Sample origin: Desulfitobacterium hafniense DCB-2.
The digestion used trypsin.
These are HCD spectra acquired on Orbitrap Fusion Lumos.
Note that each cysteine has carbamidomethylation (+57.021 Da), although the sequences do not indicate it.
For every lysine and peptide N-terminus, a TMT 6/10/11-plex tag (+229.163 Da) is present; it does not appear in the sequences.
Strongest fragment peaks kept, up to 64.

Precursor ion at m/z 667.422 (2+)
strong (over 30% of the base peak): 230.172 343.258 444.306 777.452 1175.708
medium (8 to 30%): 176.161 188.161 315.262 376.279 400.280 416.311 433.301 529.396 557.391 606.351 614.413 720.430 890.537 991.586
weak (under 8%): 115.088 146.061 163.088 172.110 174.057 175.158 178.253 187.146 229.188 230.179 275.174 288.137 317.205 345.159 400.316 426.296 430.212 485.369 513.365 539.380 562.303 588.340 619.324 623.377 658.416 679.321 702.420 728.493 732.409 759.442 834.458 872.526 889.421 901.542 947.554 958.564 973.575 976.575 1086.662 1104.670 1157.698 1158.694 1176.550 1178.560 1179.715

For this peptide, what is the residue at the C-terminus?
Residue: lysine (K).

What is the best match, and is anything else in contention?
#1 LTLGPW[+3.9949]GK (highly likely, 90%)

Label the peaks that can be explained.
376.279,y1
433.301,y2
623.377,y3
720.430,y4
777.452,y5
890.537,y6
991.586,y7
343.258,b1
444.306,b2
557.391,b3
614.413,b4
901.542,b6
958.564,b7
606.351,y3-NH3
702.420,y4-H2O
973.575,y7-H2O
426.296,b2-H2O
539.380,b3-H2O
315.262,a1
416.311,a2
529.396,a3
658.416,precursor-H2O 2+
288.137,internal-PW[+3.9949]
345.159,internal-GPW[+3.9949]
230.172,cleaved tag

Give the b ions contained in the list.
b1, b2, b3, b4, b6 and b7.

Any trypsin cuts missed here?
No missed cleavages.

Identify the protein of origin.
60 kDa chaperonin (Dhaf_0735, B8FW13), residues 20 to 27.

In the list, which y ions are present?
y1, y2, y3, y4, y5, y6 and y7.